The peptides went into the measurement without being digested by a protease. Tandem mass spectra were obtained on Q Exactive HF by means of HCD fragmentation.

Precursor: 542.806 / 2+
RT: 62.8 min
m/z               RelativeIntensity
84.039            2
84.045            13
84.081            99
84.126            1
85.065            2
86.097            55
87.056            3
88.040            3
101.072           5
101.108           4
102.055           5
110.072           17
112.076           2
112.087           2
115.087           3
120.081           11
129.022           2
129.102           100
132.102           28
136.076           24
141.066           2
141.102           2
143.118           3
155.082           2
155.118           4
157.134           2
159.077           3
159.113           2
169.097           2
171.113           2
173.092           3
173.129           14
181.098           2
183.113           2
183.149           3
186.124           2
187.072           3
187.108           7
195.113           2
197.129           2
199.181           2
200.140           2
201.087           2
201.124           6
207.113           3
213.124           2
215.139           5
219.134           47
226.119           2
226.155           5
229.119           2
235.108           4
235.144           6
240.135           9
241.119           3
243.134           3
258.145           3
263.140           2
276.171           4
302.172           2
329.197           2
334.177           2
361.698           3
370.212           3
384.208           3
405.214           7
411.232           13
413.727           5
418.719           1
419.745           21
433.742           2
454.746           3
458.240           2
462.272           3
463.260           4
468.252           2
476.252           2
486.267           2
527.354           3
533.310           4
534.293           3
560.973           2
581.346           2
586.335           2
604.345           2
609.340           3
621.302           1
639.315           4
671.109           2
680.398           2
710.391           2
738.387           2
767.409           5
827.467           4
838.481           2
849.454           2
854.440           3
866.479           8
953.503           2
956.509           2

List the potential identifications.
#1 KEFKAYVSL [99%]

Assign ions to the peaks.
imm. E-H2O 84.045 | imm. K-NH3 84.081 | imm. L/I 86.097 | a1+ 101.108 | imm. E 102.055 | imm. F 120.081 | y1+ 132.102 | imm. Y 136.076 | y2-H2O+ 201.124 | y2+ 219.134 | b2-H2O+ 240.135 | b2-NH3+ 241.119 | b2+ 258.145 | internal AYV 334.177 | b6++ 384.208 | b3+ 405.214 | b7++ 433.742 | internal KAYV 462.272 | y4-H2O+ 463.260 | b8-H2O++ 468.252 | internal EFKA 476.252 | b4+ 533.310 | parent-NH3++ 534.293 | b5-H2O+ 586.335 | b5+ 604.345 | y6+ 680.398 | b6+ 767.409 | y7+ 827.467 | a7+ 838.481 | b7-NH3+ 849.454 | b7+ 866.479 | b8+ 953.503 | y8+ 956.509

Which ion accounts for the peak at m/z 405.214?
The annotation at m/z 405.214 is b3+, which stands for the first 3 residues (KEF), charge 1+.

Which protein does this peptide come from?
Chromodomain-helicase-DNA-binding protein 3 (CHD3, Q12873), residues 1450 to 1458; the same sequence is also encoded elsewhere (other genes: 1).

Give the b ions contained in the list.
b2, b3, b4, b5, b6, b7 and b8.

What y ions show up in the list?
y1, y2, y6, y7 and y8.